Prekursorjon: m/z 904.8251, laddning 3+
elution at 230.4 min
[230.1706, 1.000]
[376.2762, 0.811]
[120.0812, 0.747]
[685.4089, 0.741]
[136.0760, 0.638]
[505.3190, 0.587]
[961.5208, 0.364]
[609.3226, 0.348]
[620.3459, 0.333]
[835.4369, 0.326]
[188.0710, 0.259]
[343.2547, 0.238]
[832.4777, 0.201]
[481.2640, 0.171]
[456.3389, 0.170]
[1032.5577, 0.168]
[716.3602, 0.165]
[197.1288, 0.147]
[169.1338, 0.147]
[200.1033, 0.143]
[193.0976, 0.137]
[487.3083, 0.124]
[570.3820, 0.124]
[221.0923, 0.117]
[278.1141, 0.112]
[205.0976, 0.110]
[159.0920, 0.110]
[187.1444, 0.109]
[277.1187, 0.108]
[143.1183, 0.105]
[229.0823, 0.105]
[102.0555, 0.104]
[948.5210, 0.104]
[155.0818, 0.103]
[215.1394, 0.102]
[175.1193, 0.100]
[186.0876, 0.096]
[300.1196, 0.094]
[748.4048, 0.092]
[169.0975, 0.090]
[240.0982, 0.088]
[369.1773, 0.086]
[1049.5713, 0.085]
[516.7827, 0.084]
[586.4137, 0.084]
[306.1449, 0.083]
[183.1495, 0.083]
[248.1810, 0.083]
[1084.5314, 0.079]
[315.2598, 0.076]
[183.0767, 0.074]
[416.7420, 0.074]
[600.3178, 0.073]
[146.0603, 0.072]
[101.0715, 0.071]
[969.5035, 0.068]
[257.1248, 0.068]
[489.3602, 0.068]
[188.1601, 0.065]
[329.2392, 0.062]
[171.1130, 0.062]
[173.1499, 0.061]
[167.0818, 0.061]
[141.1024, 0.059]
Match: (tmt)-LINDFEAQGYGLLTLSQDEK(tmt) (0.99)
Elemental formula: C116[13C]8H196N26[15N]2O39
Calculated monoisotopic mass: 2711.4424 Da
Precursor mass error: +4.1 ppm
Matched intensity: 72%
Bond coverage: 14 of 19
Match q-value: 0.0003
Measured neutral mass: 2711.453 Da
Residues whose order the peaks leave open: Q8-L13
Marked peaks: 376.2762 y1+, 505.3190 y2+, 620.3459 y3+, 748.4048 y4+, 835.4369 y5+, 948.5210 y6+, 1049.5713 y7+, 343.2547 b1+, 456.3389 b2+, 570.3820 b3+, 685.4089 b4+, 832.4777 b5+, 961.5208 b6+, 1032.5577 b7+, 487.3083 y2-H2O+, 315.2598 a1+, 143.1183 internal GL-CO, 171.1130 internal GL, 186.0876 internal QG, 187.1444 internal LT-CO, 193.0976 internal GY-CO, 197.1288 internal LT-H2O, 200.1033 internal AQ, 215.1394 internal LT, 221.0923 internal GY, 257.1248 internal AQG, 277.1187 internal FE, 278.1141 internal GYG, 101.0715 Imm-Q, 102.0555 Imm-E, 120.0812 Imm-F, 136.0760 Imm-Y, 230.1706 intact tag

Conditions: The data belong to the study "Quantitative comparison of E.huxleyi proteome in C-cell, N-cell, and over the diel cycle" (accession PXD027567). The sample comes from Emiliania huxleyi. Quantitative TMT proteomics of whole-cell Emiliania huxleyi proteome over a 24 hour light/dark cycle, and comparing calcifying C-cells with non-calcifying N-cells. The design samples time points across the diel cycle. Digestion of the proteins employed trypsin. How were the spectra acquired? On Q Exactive HF, using HCD.